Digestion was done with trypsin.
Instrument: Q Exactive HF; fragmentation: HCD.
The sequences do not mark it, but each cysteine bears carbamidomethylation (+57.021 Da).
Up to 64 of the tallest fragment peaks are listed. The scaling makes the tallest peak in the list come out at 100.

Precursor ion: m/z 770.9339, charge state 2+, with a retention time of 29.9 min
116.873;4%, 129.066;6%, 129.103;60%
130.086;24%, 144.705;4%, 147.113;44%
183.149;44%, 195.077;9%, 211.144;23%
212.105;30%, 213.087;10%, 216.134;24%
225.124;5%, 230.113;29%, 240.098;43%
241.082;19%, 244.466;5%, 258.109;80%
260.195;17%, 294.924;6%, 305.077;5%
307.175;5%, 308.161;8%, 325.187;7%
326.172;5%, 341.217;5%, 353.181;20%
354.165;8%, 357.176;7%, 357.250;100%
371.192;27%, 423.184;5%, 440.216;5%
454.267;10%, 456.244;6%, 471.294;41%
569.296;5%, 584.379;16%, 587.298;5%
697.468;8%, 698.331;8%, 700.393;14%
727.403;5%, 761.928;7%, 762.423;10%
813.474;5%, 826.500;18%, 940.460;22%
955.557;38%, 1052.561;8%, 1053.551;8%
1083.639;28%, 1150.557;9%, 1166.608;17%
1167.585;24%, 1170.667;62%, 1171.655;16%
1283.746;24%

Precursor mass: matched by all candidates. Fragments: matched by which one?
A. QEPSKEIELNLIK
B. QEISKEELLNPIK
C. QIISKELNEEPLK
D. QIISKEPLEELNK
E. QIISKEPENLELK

B = QEISKEELLNPIK. Matched fragment ions of the b and y series: 4 for A, 13 for B, 3 for C, 1 for D and 2 for E.

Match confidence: confident
Marked peaks:
129.103	y1-H2O
130.086	y1-NH3
147.113	y1
183.149	int. PI-CO
211.144	int. PI
212.105	int. NP
216.134	int. SK
230.113	a2
240.098	b2-H2O
241.082	b2-NH3
258.109	b2
260.195	y2
325.187	int. LNP
341.217	int. LLN
353.181	b3-H2O
354.165	b3-NH3
357.250	y3
371.192	b3
440.216	b4-H2O
454.267	y4-NH3
471.294	y4
569.296	b5-NH3
584.379	y5
697.468	y6
698.331	b6-NH3
761.928	parent-H2O 2+
762.423	parent-NH3 2+
826.500	y7
940.460	b8-NH3
955.557	y8
1052.561	b9-H2O
1053.551	b9-NH3
1083.639	y9
1166.608	b10-H2O
1167.585	b10-NH3
1170.667	y10
1283.746	y11